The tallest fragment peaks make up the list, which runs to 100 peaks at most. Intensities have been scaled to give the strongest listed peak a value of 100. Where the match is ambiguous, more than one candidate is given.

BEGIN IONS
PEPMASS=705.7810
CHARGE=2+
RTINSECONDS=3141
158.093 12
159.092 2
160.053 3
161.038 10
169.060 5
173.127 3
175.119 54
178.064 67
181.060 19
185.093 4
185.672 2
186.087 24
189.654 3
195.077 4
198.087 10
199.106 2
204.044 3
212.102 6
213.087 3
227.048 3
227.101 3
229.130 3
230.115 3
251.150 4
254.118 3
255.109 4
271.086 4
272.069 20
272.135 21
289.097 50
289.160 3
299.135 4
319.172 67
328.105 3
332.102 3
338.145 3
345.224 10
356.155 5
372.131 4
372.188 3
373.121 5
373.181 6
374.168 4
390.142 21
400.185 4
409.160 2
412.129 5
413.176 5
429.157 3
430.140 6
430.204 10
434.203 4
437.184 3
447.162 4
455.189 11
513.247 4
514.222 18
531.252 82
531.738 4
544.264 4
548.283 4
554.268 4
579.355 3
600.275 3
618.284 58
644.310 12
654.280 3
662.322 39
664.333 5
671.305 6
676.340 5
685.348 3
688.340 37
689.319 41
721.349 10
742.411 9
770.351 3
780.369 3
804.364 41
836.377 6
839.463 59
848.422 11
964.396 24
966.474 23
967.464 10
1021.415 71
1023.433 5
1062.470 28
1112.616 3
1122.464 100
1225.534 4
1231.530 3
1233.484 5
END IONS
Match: C(cam)QTGC(cam)WSPDGSR
Estimated confidence: 0.99
Alternatives: n/a
Calculated monoisotopic mass: 1409.5452 Da
Mass error: +1.6 ppm
Matched intensity: 52%
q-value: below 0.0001
Source protein: Aladin (AAAS, Q9NRG9)
Species: Homo sapiens
Neutral mass: 1409.547 Da
Residues the ladder does not order: C1-Q2, G10-S11
Fragment assignments: y_1 175.12, y_3 319.17, y_4 434.20, y_5 531.25, y_6 618.28, y_7 804.36, y_8 964.40, y_9 1021.42, y_10 1122.46, b_2 289.10, b_3 390.14, b_4 447.16, y_1-NH3 158.09, y_5-H2O 513.25, y_5-NH3 514.22, y_6-H2O 600.28, y_11-NH3 1233.48, b_2-H2O 271.09, b_2-NH3 272.07, b_3-H2O 372.13, b_3-NH3 373.12, b_4-H2O 429.16, b_4-NH3 430.14, internal SP 185.09, internal QT-H2O 212.10, internal PD 213.09, internal QT 230.12, imm(W) 159.09

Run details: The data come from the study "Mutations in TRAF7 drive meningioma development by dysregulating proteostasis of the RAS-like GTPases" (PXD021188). Organism: Homo sapiens. Sample details: material: primary meningeal cells; extract: tryptic digest, total proteome. Digestion protease: trypsin. Source instrument: Q Exactive HF.